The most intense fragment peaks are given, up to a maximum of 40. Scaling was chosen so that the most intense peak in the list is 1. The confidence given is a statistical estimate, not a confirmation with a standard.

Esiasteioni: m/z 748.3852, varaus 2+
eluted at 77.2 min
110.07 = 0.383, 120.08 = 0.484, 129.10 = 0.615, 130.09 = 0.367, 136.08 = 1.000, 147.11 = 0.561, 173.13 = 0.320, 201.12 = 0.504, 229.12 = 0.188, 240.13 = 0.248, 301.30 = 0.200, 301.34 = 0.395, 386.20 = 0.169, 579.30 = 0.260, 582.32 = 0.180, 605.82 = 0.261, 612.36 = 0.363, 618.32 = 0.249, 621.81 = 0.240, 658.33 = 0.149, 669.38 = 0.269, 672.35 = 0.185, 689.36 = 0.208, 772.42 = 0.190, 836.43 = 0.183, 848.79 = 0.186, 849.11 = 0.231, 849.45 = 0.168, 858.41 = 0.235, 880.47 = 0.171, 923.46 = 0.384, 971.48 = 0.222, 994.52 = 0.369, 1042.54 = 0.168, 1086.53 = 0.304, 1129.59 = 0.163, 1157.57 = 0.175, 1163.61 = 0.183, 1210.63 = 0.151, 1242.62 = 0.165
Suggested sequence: GDLPAALEASIACHK, high, 90%
Formula: C64H106N18O21S
Calculated mass: 1494.7501 Da
Precursor error: +3.9 ppm
Source protein: Leucine-rich PPR motif-containing protein, mitochondrial (Lrpprc, Q6PB66)
Taxon: Mus musculus
Measured neutral mass: 1494.756 Da
What each peak is: y1 (147.11); y6 (658.33); y8 (858.41); y9 (971.48); y10 (1042.54); y12 (1210.63); y12^2 (605.82); y1-H2O (129.10); y1-NH3 (130.09); internal PAA (240.13); Imm-H (110.07)

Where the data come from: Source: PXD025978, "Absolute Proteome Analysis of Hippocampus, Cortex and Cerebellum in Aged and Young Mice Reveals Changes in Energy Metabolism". Sample species: Mus musculus. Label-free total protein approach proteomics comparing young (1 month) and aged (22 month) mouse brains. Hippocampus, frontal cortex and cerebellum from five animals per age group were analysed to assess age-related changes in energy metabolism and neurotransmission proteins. The sample: strain: C57BL/10J; extract: SDS lysate, MED FASP LysC and trypsin digest. Proteolytic enzyme: trypsin. Spectra were acquired by HCD fragmentation; the instrument was Q Exactive HF.